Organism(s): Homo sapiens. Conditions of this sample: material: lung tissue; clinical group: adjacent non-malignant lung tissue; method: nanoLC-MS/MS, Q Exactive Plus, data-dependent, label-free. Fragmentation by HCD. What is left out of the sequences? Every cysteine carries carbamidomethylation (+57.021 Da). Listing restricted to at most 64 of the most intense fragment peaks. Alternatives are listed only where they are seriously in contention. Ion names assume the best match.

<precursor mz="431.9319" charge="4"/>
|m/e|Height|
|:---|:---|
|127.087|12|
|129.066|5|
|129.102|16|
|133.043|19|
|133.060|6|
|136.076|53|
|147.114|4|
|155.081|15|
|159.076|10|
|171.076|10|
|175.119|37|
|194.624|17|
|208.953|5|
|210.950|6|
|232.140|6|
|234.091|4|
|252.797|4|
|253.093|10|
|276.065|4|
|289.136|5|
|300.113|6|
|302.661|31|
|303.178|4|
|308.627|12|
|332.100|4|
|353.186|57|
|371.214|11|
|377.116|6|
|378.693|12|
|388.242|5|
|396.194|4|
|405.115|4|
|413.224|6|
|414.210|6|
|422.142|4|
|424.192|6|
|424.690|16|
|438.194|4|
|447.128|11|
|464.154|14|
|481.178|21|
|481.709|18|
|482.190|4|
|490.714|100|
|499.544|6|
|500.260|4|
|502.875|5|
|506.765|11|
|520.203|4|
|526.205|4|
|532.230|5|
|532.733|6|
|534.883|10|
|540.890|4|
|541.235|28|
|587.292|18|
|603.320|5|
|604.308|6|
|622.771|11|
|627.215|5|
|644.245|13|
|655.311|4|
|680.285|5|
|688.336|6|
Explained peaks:
175.12: y1 +R
388.24: y3 +GR
194.62: y3 2+
604.31: y5 +SE
302.66: y5 2+
353.19: y6 2+ +T
289.14: y7 3+ +C
490.71: y8 2+ +D
541.24: y9 2+ +T
622.77: y10 2+ +Y
680.29: y11 2+ +N[Deamidated]
499.54: y12 3+ +H
481.18: b4
644.25: b5 +Y
371.21: y3-NH3
500.26: y4-NH3
587.29: y5-NH3
688.34: y6-NH3
424.19: y7-H2O 2+
424.69: y7-NH3 2+
481.71: y8-H2O 2+
532.23: y9-H2O 2+
532.73: y9-NH3 2+
464.15: b4-NH3
627.22: b5-NH3
422.14: b7-NH3 2+
253.09: int HN[Deamidated]
276.07: int DC
133.04: Imm-C(cam)
136.08: Imm-Y
Candidates, best first:
1. NNHN[Deamidated]YTDCTSEGRR	0.60
2. N[Deamidated]NHNYTDCTSEGRR	0.25
3. NN[Deamidated]HNYTDCTSEGRR	0.15
Positional isomers that this scan does not fully resolve.
Observed mass: 1723.698 Da